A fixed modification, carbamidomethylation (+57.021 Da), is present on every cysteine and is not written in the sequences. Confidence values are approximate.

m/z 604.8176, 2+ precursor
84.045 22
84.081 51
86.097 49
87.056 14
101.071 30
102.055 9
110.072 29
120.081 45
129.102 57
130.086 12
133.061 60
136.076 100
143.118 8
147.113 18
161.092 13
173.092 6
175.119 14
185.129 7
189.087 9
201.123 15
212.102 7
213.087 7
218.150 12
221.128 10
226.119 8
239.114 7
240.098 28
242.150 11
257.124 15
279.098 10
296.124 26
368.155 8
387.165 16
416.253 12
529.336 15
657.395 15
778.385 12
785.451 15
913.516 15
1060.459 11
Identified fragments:
- 133.061: y1 +N
- 296.124: y2 +Y
- 416.253: b4
- 529.336: b5 +L
- 657.395: b6 +Q
- 785.451: b7 +Q
- 913.516: b8 +Q
- 279.098: y2-NH3
- 84.045: imm Q-NH3
- 84.081: imm K-NH3
- 86.097: imm L/I
- 87.056: imm N
- 101.071: imm Q
- 136.076: imm Y
Sequence: KSTVLQQQYN
Match confidence: near certain, 99%
PTMs: none
Formula: C52H85N15O18
Bonds covered: 6 of 9
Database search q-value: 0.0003
Measured neutral mass: 1207.621 Da

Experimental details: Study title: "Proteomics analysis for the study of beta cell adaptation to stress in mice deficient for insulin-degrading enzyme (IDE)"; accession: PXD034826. The sample was sourced from Mus musculus. The sample: strain: NOD; material: pancreatic islets. Cleavage enzyme: trypsin. Instrument: timsTOF. These are deconvoluted peaks, so an ion of higher charge, the precursor included, can appear at its 1+ m/z.